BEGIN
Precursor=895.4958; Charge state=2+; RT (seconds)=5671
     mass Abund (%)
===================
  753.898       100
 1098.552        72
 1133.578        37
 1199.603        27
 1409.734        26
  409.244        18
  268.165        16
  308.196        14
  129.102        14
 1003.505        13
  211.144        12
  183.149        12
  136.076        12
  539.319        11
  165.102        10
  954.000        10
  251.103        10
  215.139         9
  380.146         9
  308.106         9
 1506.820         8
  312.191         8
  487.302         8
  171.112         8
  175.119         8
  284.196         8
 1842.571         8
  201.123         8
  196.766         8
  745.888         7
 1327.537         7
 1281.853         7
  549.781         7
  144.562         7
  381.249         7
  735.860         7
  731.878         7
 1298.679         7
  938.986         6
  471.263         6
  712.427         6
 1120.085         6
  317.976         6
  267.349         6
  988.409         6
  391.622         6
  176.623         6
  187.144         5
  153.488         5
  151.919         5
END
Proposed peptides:
- LGLPPLTPEQQEALQR | high
Explained intensity: 57% | Bonds covered: 7 of 15 | Measured neutral mass: 1788.977 Da
Annotated peaks: 175.119: y_1, 487.302: y_4, 1098.552: y_9, 549.781: y_9++, 1199.603: y_10, 1409.734: y_12, 753.898: y_13++, 171.112: b_2, 284.196: b_3, 381.249: b_4, 183.149: int LP-CO, 187.144: int LT-CO, 211.144: int LP, 215.139: int LT, 268.165: int GLP, 308.196: int LPP, 312.191: int PLT, 409.244: int PPLT

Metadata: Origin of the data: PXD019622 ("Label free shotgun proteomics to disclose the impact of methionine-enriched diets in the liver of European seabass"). Species sampled: Dicentrarchus labrax. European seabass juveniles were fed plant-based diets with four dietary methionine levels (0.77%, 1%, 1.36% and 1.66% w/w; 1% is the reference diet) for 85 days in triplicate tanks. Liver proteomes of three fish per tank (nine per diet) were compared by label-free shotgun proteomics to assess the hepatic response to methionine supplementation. Conditions of this sample: material: liver; time: 85 days of feeding. Digested with trypsin. The experiment used Q Exactive as its mass spectrometer.